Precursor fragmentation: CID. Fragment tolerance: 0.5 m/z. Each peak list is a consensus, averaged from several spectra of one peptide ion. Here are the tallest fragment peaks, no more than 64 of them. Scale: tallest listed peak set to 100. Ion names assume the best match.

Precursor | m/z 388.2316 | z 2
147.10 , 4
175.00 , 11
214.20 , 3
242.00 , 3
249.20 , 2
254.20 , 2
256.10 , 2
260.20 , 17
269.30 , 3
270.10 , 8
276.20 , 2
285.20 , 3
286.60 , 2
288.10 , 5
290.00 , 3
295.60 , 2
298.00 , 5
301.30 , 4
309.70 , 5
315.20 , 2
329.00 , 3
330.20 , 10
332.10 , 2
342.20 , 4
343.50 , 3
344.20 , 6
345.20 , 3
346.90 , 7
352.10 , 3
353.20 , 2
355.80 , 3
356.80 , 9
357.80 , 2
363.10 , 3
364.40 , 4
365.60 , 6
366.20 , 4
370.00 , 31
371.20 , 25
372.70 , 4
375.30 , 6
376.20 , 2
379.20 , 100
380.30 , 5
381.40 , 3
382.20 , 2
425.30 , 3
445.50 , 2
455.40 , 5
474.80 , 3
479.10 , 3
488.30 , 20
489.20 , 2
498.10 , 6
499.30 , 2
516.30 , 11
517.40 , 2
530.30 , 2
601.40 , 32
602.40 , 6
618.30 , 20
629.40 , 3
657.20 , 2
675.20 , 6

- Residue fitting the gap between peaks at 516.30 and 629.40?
  The gap equals 113.10 and corresponds to leucine or isoleucine (L/I), which has a residue mass of 113.08.

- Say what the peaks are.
  y3 +DIK 375.30
y4 +L 488.30
y5 +I 601.40
b2 +SS 175.00
b3 +I 288.10
b5 +LD 516.30
b6 +I 629.40
b3-18 270.10
y2 or a3 260.20
prec-18^2+ 379.20
y3 isotope 376.20
y4 isotope 489.20
b5 isotope 517.40
y5 isotope 602.40

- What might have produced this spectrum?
  SSILDIK, very strong, 99%

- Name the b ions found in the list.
  b2, b3, b5 and b6.

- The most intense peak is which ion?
  The ion observed at m/z 379.20 is prec-18^2+. It represents the whole peptide after loss of water.

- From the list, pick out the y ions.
  y3, y4 and y5.